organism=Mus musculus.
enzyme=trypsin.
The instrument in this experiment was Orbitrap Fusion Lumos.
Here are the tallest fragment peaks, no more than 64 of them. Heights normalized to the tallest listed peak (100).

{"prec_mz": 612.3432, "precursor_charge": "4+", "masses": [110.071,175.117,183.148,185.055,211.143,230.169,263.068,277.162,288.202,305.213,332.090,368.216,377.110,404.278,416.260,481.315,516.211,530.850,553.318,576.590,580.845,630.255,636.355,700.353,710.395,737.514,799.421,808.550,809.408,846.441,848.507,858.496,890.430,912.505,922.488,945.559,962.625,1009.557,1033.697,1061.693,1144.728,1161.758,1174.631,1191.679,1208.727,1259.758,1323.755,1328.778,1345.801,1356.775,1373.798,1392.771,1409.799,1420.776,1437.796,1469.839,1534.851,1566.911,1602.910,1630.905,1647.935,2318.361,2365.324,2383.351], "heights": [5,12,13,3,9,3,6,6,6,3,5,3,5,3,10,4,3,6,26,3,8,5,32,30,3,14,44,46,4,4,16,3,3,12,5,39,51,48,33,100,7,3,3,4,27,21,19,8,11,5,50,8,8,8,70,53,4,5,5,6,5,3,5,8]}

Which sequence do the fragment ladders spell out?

The precursor sits at m/z 612.3432 with charge 4+, so the neutral mass is 2445.344 Da.

Series: y; read from: C-terminus; start: water plus a proton (19.018):
y1 175.117: +156.099 = R
y2 288.202: +113.085 = L/I
y3 416.260: +128.058 = Q
y4 553.318: +137.058 = H
y5 700.353: +147.035 = M(+15.99)
y6 799.421: +99.068 = V
y7 912.505: +113.084 = L/I
y8 1009.557: +97.052 = P
Gap between the last y ion and the whole peptide (MH+): 1436.79 = a stretch of undetermined residues

The b series goes from the N-terminus, and its starting value is a proton (1.007):
b1 737.514: +736.507 = K(+304.21) with the terminal +304.21
b2 808.550: +71.036 = A
b4 962.625: +154.075 = maybe G + P; order not shown
b5 1061.693: +99.068 = V
b6 1208.727: +147.034 = M(+15.99)
b7 1323.755: +115.028 = D
b8 1437.796: +114.041 = N
b9 1534.851: +97.055 = P
b10 1647.935: +113.084 = L/I

What the steps support is (+304.21)-K(+304.21)A[154.075 Da]VM(+15.99)DNPLVM(+15.99)HQLR; they leave the rest open. L = Leu or Ile.

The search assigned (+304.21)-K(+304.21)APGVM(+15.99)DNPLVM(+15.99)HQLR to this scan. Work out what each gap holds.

Gap 154.075 -> PG (154.074)
Total: 2445.348 Da calculated, 2445.344 Da from the precursor.

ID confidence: secure
Identified fragments: imm. H 110.071; y_1 175.117; int(PL-28) 183.148; int(PL) 211.143; int(M(+15.99)D) 263.068; y_4^2+ 277.162; y_2 288.202; whole tag 305.213; int(M(+15.99)DN) 377.110; y_3 416.260; int(PGVM(+15.99)D) 516.211; y_4 553.318; int(PGVM(+15.99)DN) 630.255; y_5-64 636.355; y_5 700.353; b_8-18^2+ 710.395; b_1 737.514; y_6 799.421; b_2 808.550; y_7-64 848.507; y_7 912.505; y_8-64 945.559; b_4 962.625; y_8 1009.557; a_5 1033.697; b_5 1061.693; b_6-64 1144.728; y_10-64 1174.631; b_6 1208.727; b_7-64 1259.758; b_7 1323.755; b_8-64 1373.798; a_8 1409.799; b_8-17 1420.776; b_8 1437.796; b_9 1534.851; b_10-17 1630.905; b_10 1647.935